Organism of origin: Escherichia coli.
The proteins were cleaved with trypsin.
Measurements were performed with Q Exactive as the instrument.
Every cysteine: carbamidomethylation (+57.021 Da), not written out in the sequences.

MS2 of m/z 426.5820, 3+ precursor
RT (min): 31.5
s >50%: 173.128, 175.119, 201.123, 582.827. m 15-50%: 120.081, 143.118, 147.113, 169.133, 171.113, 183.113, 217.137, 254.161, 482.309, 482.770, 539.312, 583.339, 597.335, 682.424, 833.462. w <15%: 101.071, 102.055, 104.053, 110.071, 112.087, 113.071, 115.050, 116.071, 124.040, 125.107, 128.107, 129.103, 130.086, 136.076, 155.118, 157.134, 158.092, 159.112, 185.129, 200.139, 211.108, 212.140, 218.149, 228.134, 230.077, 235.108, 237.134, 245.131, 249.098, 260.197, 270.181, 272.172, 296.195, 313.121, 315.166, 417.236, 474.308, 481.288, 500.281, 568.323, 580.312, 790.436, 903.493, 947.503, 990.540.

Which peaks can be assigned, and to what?
175.119: y1, 500.281: y4, 597.335: y5, 482.770: y8^2+, 539.312: y9^2+, 582.827: y10^2+, 201.123: b2, 158.092: y1-NH3, 580.312: y5-NH3, 833.462: y7-NH3, 417.236: y7-NH3^2+, 947.503: y8-NH3, 183.113: b2-H2O, 296.195: b3-H2O, 173.128: a2, 200.139: internal IN-CO, 228.134: internal IN, 254.161: internal PR, 315.166: internal SIN, 481.288: internal INPR, 102.055: E immonium, 112.087: R-NH3 immonium

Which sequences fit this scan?
LSINPRPPVER
Probability correct: 99%

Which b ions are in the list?
b2.

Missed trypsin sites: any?
The peptide contains none.